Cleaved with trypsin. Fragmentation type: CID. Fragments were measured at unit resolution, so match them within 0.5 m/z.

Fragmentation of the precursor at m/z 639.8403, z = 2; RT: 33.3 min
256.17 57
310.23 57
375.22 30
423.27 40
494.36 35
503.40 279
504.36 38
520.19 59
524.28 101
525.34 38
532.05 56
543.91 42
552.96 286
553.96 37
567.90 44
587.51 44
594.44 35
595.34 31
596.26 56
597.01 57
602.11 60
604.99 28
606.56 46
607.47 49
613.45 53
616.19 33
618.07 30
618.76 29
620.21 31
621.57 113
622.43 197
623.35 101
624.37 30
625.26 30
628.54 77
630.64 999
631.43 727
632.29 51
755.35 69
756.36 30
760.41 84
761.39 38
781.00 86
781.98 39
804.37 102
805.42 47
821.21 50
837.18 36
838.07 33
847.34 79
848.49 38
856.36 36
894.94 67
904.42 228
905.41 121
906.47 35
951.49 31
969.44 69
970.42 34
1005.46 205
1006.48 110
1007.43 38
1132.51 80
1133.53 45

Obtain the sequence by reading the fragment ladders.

For precursor m/z 639.8403 and charge 2+: neutral mass 1277.666 Da.

The y-ion series, read from the C-terminus, with a start of 19.018 (water plus a proton):
y2 310.23: +291.21 = a gap consistent with C(+57.02) + M, or K/Q + Y
y3 423.27: +113.04 = L/I
y4 524.28: +101.01 = T
y5 623.35: +99.07 = V
y6 760.41: +137.06 = H
y7 847.34: +86.93 = S
y8 904.42: +57.08 = G
y9 1005.46: +101.04 = T
From the final y ion to the whole peptide (MH+): 273.21 = a gap consistent with C(+57.02) + L/I, or S + W

For the b series, read from the N-terminus and start from a proton (1.007):
b? 375.22: +374.21 = an unread stretch
b? 755.35: +380.13 = an unread stretch
b? 856.36: +101.01 = T
b? 969.44: +113.08 = L/I
b? 1132.51: +163.07 = Y
Final b -> MH+ less water: 128.15 = K/Q

That gives (273.21 Da)TGSHVTLY(K/Q); these steps do not settle the rest. Leu and Ile weigh the same, so both are written L.

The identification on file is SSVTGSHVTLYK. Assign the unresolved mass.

- SSV: calculated 273.132, observed 273.21
Whole peptide: calculated 1277.662 Da, measured 1277.666.

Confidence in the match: almost certain
Fragment assignments:
630.64  precursor-H2O^2
552.96  y10^2
503.40  y9^2
904.42  y8
1005.46  y9
905.41  y8+i
1006.48  y9+i
524.28  y4
623.35  y5
760.41  y6
1132.51  b11
847.34  y7
969.44  b10
755.35  b8
256.17  b3-H2O
310.23  y2
596.26  y11^2
1133.53  b11+i
423.27  y3
848.49  y7+i
525.34  y4+i
761.39  y6+i
856.36  b9
970.42  b10+i
951.49  b10-H2O
375.22  b4
624.37  y5+i
756.36  b8+i